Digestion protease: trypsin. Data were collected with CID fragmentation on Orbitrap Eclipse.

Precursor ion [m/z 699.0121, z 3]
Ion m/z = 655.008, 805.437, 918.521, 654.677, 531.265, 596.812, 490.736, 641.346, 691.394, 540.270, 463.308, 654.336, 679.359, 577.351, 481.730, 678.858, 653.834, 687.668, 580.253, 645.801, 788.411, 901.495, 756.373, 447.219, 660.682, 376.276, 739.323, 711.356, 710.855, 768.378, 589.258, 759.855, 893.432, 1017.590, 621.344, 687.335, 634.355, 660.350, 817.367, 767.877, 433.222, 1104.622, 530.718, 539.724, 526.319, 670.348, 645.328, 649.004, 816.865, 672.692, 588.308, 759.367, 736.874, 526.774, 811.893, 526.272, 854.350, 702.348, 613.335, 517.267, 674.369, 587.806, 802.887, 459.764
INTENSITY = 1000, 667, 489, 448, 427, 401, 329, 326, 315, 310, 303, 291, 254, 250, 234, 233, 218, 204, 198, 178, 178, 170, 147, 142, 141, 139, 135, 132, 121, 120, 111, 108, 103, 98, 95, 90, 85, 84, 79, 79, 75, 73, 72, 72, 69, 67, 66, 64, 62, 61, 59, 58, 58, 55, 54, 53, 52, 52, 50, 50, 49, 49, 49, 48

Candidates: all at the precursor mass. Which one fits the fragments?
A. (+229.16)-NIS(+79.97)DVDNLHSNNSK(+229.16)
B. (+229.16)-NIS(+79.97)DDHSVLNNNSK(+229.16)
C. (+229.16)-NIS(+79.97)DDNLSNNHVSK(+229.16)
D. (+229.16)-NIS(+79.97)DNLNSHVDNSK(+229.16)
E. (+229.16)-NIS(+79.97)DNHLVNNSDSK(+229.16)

Candidate B: (+229.16)-NIS(+79.97)DDHSVLNNNSK(+229.16). b and y ions with a match: 8 for A, 17 for B, 7 for C, 7 for D and 5 for E.

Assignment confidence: 99%
Annotated peaks: 376.276 (y(1)) | 447.219 (b(6)-H3PO4(2+)) | 459.764 (y(6)(2+)) | 463.308 (y(2)) | 490.736 (b(7)-H3PO4(2+)) | 526.319 (b(3)-H3PO4) | 530.718 (b(7)-H2O(2+)) | 539.724 (b(7)(2+)) | 540.270 (b(8)-H3PO4(2+)) | 577.351 (y(3)) | 580.253 (b(8)-H2O(2+)) | 589.258 (b(8)(2+)) | 596.812 (b(9)-H3PO4(2+)) | 621.344 (y(9)(2+)) | 641.346 (b(4)-H3PO4) | 645.801 (b(9)(2+)) | 653.834 (b(10)-H3PO4(2+)) | 654.336 (b(10)-H3PO4(2+) 13C) | 670.348 (y(10)-NH3(2+)) | 674.369 (y(4)-NH3) | 678.858 (y(10)(2+)) | 679.359 (y(10)(2+) 13C) | 691.394 (y(4)) | 710.855 (b(11)-H3PO4(2+)) | 711.356 (b(11)-H3PO4(2+) 13C) | 739.323 (b(4)) | 756.373 (b(5)-H3PO4) | 767.877 (b(12)-H3PO4(2+)) | 768.378 (b(12)-H3PO4(2+) 13C) | 788.411 (y(5)-NH3) | 805.437 (y(5)) | 816.865 (b(12)(2+)) | 817.367 (b(12)(2+) 13C) | 854.350 (b(5)) | 893.432 (b(6)-H3PO4) | 901.495 (y(6)-NH3) | 918.521 (y(6)) | 1017.590 (y(7)) | 1104.622 (y(8))